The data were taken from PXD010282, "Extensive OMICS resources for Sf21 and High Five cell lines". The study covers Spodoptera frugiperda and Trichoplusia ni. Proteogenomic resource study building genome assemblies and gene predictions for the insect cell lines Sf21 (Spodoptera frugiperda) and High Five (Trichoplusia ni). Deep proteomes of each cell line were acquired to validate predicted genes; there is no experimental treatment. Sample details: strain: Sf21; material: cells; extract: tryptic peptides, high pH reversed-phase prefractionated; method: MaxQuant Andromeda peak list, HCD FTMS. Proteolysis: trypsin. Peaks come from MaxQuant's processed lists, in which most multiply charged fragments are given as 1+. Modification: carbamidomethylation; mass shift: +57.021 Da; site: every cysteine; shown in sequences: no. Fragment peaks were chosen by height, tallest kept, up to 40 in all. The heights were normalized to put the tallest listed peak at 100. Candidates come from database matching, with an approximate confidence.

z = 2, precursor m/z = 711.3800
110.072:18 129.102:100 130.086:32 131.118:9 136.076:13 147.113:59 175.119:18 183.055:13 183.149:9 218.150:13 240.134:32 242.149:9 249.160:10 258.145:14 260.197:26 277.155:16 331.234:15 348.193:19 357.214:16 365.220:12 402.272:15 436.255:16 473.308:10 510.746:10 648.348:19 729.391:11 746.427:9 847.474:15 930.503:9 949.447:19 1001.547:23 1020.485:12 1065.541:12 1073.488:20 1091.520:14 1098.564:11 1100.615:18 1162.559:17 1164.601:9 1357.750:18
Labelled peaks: 147.113 -> y1+ | 260.197 -> y2+ | 331.234 -> y3+ | 402.272 -> y4+ | 473.308 -> y5+ | 746.427 -> y7+ | 847.474 -> y8+ | 1065.541 -> y10+ | 1164.601 -> y11+ | 258.145 -> b2+ | 357.214 -> b3+ | 949.447 -> b8+ | 1020.485 -> b9+ | 510.746 -> b9++ | 1091.520 -> b10+ | 1162.559 -> b11+ | 129.102 -> y1-H2O+ | 130.086 -> y1-NH3+ | 729.391 -> y7-NH3+ | 930.503 -> y9-CH4SO+ | 1001.547 -> y10-CH4SO+ | 1100.615 -> y11-CH4SO+ | 240.134 -> b2-H2O+ | 1098.564 -> b11-CH4SO+
Peptide call: KEVAM(ox)TCLAAAIK (0.99)
Mods: oxidation on M5
Chemical formula: C60H108N16O19S2
Monoisotopic mass: 1420.7418 Da
Mass error: +2.6 ppm
Matched intensity: 69%
Bond coverage: 9 of 12
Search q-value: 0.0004
Measured neutral mass: 1420.745 Da